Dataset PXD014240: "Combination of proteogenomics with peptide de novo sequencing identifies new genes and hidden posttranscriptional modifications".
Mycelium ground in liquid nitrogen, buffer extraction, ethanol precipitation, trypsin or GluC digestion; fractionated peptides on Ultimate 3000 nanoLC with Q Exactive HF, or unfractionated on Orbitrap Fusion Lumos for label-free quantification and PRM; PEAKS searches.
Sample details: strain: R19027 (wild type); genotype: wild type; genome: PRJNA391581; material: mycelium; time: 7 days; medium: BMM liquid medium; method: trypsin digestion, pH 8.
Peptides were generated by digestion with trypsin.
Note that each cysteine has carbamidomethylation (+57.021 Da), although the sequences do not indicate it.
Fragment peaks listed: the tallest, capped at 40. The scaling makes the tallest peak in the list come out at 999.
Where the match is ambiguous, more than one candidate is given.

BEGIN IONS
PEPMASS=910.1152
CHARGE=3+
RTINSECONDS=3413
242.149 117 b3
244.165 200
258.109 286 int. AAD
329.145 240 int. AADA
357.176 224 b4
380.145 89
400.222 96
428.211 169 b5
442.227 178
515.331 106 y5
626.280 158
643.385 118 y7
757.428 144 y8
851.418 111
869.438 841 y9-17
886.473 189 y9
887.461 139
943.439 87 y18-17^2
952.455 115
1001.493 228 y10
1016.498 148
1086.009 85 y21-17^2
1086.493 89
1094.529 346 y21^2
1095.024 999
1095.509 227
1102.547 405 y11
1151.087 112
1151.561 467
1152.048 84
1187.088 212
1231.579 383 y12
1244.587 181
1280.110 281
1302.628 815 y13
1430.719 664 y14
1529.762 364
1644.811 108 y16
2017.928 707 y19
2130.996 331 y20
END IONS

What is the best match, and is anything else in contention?
VAADALGLDEEDVKAETDENGAGAIVR
Estimated probability: 0.99

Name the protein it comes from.
Transcription elongation factor Spt6 (SMACR_06525, A0A8S8ZCZ9), residues 997 to 1023.

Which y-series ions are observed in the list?
y5, y7, y8, y9, y10, y11, y12, y13, y14, y16, y19, y20 and y21.

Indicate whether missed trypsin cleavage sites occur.
Missed sites: 1, after K14.